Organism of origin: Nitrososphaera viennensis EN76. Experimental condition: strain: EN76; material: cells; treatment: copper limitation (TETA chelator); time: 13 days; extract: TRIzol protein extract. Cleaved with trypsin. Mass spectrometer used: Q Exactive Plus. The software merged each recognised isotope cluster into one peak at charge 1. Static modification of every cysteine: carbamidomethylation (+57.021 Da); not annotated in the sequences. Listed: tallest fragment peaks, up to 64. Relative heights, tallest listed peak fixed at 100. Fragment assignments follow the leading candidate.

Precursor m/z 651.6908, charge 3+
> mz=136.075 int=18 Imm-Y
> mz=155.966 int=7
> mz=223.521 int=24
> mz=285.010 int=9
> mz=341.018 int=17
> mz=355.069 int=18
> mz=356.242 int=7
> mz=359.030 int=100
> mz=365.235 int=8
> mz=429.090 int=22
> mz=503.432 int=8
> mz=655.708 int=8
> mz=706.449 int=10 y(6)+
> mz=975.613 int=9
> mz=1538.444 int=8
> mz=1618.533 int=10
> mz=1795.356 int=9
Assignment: ATILGSDPYTDLAVLYIK, 0.60